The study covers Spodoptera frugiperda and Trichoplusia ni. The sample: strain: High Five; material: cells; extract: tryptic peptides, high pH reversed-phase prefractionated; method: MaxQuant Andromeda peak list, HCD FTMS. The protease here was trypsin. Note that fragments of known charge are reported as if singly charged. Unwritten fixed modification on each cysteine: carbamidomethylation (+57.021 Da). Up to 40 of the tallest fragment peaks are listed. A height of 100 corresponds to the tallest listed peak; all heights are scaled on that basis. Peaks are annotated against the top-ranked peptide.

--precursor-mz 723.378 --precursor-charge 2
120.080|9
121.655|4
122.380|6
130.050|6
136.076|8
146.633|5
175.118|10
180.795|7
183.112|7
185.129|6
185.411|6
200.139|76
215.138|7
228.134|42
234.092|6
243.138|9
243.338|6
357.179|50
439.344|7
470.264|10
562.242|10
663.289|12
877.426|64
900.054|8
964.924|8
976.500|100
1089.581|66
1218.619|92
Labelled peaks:
ion	m/z
y1 +R	175.12
y4 +EEE	562.24
y5 +T	663.29
y7 +TI	877.43
y8 +V	976.50
y9 +I	1089.58
y10 +E	1218.62
b2 +NI	228.13
b3 +E	357.18
b4 +I	470.26
a2	200.14
TI internal	215.14
Top hit: NIEIVTITEEER (confidence 0.99)
Modifications: none
Intensity explained: 84%
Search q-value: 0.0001
Observed mass: 1444.741 Da
Stretches of unproven order: N1-I2, T6-I7